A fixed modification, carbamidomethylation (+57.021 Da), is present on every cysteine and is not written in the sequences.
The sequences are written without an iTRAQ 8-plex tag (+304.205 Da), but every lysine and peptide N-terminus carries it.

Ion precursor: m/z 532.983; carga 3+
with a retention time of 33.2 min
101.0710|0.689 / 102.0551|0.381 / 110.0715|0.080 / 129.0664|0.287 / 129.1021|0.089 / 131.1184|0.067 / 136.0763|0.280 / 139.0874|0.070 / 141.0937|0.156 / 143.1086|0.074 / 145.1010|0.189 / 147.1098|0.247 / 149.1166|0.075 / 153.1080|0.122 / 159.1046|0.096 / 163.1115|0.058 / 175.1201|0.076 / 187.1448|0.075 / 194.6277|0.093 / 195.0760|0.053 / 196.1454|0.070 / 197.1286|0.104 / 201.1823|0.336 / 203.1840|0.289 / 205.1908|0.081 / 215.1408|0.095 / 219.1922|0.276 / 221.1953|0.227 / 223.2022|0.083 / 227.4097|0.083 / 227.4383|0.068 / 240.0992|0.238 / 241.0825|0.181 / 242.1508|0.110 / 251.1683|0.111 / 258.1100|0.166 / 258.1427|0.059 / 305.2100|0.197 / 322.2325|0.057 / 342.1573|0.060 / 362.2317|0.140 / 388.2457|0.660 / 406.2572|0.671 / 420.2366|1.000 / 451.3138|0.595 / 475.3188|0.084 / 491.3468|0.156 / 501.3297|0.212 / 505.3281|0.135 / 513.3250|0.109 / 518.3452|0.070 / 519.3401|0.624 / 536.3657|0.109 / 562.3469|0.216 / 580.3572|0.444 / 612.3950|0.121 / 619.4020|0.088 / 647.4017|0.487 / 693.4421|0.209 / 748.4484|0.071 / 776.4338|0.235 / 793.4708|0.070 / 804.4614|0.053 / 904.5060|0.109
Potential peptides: {"TLQEQLEK": 0.99}
Mods: only the fixed ones | Matched intensity: 42% | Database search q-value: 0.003 | Order not shown by the fragments: none
Annotated peaks:
101.0710|0.689 <immonium Q> / 102.0551|0.381 <immonium E> / 110.0715|0.080 <unassigned> / 129.0664|0.287 <unassigned> / 129.1021|0.089 <unassigned> / 131.1184|0.067 <unassigned> / 136.0763|0.280 <unassigned> / 139.0874|0.070 <unassigned> / 141.0937|0.156 <unassigned> / 143.1086|0.074 <unassigned> / 145.1010|0.189 <unassigned> / 147.1098|0.247 <unassigned> / 149.1166|0.075 <unassigned> / 153.1080|0.122 <unassigned> / 159.1046|0.096 <unassigned> / 163.1115|0.058 <unassigned> / 175.1201|0.076 <unassigned> / 187.1448|0.075 <unassigned> / 194.6277|0.093 <unassigned> / 195.0760|0.053 <unassigned> / 196.1454|0.070 <unassigned> / 197.1286|0.104 <unassigned> / 201.1823|0.336 <unassigned> / 203.1840|0.289 <unassigned> / 205.1908|0.081 <unassigned> / 215.1408|0.095 <unassigned> / 219.1922|0.276 <unassigned> / 221.1953|0.227 <unassigned> / 223.2022|0.083 <unassigned> / 227.4097|0.083 <unassigned> / 227.4383|0.068 <unassigned> / 240.0992|0.238 <unassigned> / 241.0825|0.181 <unassigned> / 242.1508|0.110 <unassigned> / 251.1683|0.111 <unassigned> / 258.1100|0.166 <unassigned> / 258.1427|0.059 <unassigned> / 305.2100|0.197 <tag ion> / 322.2325|0.057 <unassigned> / 342.1573|0.060 <unassigned> / 362.2317|0.140 <unassigned> / 388.2457|0.660 <unassigned> / 406.2572|0.671 <b1+> / 420.2366|1.000 <unassigned> / 451.3138|0.595 <y1+> / 475.3188|0.084 <unassigned> / 491.3468|0.156 <a2+> / 501.3297|0.212 <b2-H2O+> / 505.3281|0.135 <unassigned> / 513.3250|0.109 <unassigned> / 518.3452|0.070 <unassigned> / 519.3401|0.624 <b2+> / 536.3657|0.109 <unassigned> / 562.3469|0.216 <y2-H2O+> / 580.3572|0.444 <y2+> / 612.3950|0.121 <unassigned> / 619.4020|0.088 <a3+> / 647.4017|0.487 <b3+> / 693.4421|0.209 <y3+> / 748.4484|0.071 <a4+> / 776.4338|0.235 <b4+> / 793.4708|0.070 <unassigned> / 804.4614|0.053 <y4-NH3+> / 904.5060|0.109 <b5+>

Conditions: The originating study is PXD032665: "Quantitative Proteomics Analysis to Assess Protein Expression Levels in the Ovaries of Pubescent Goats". The sample analysed here came from Capra hircus. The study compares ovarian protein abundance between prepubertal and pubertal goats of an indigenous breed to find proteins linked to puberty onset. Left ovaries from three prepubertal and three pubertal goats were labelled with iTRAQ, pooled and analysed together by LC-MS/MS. Recorded for this sample: strain: Anhui white goat; material: ovary; itraq mix: prepubertal and pubertal ovaries. Protein digestion was performed with trypsin. Instrument used: Q Exactive HF.